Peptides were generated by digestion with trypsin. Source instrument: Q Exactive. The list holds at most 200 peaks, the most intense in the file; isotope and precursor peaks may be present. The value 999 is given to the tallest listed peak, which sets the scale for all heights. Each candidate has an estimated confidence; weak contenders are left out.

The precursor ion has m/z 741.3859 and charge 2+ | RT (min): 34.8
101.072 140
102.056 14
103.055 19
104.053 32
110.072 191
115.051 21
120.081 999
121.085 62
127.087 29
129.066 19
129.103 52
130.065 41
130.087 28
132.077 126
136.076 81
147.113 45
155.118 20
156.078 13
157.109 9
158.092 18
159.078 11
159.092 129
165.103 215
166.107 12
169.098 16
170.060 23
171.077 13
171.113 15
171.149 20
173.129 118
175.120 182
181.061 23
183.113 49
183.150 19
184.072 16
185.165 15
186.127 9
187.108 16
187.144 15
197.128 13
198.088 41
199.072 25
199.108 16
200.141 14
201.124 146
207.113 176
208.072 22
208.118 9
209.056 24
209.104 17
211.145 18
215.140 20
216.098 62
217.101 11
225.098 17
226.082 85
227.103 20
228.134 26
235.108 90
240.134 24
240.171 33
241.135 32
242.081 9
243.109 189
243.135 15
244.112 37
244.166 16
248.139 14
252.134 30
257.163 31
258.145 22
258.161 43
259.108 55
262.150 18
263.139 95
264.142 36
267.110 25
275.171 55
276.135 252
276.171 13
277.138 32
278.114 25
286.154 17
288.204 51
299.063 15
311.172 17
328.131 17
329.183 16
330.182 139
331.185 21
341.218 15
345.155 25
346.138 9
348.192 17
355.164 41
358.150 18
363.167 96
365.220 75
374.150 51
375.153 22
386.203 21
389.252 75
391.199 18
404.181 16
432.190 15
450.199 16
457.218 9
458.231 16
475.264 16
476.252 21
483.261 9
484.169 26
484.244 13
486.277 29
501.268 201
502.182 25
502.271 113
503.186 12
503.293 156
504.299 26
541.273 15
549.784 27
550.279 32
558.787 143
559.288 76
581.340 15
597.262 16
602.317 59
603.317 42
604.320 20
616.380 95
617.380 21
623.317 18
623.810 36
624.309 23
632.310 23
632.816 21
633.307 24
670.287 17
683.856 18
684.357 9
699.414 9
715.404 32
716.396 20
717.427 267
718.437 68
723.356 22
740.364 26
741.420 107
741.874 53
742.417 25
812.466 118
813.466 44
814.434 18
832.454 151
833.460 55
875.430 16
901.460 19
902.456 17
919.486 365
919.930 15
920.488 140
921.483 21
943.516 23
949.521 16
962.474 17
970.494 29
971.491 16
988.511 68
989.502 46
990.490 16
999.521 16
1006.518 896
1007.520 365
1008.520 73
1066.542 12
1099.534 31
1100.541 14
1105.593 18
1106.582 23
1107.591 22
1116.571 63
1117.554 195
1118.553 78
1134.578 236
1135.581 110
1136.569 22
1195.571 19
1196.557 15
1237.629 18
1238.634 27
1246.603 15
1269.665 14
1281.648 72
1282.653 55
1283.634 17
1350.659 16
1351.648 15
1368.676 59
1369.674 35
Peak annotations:
175.12: y1
288.20: y2
389.25: y3
503.29: y4
616.38: y5
717.43: y6
832.45: y7
919.49: y8
1006.52: y9
1134.58: y10
1281.65: y11
1368.68: y12
201.12: b2
348.19: b3
476.25: b4
157.11: y1-H2O
158.09: y1-NH3
699.41: y6-H2O
988.51: y9-H2O
1116.57: y10-H2O
1117.55: y10-NH3
558.79: y10-H2O++
1350.66: y12-H2O
183.11: b2-H2O
330.18: b3-H2O
632.31: b6-H2O
173.13: a2
187.14: internal-TL-CO
197.13: internal-TL-H2O
198.09: internal-QS-H2O
200.14: internal-LN-CO
207.11: internal-SF-CO
215.14: internal-TL
216.10: internal-QS
228.13: internal-LN
235.11: internal-SF
248.14: internal-FQ-CO
276.14: internal-FQ
311.17: internal-TLN-H2O
329.18: internal-TLN
345.16: internal-SFQ-H2O
363.17: internal-SFQ
450.20: internal-SFQS
101.07: imm Q
120.08: imm F
121.09: imm F iso1
208.12: internal-SF-CO iso1
217.10: internal-QS iso1
277.14: internal-FQ iso1
331.19: b3-H2O iso1
504.30: y4 iso1
559.29: y10-H2O++ iso1
617.38: y5 iso1
718.44: y6 iso1
833.46: y7 iso1
920.49: y8 iso1
1007.52: y9 iso1
1008.52: y9 iso2
1118.55: y10-NH3 iso1
1135.58: y10 iso1
1282.65: y11 iso1
1369.67: y12 iso1
Assignment: LSFQSSDTLNTLR, 0.99
Mods: none
Monoisotopic mass: 1480.7522 Da
Error: +3.4 ppm
Share of listed intensity explained: 60%
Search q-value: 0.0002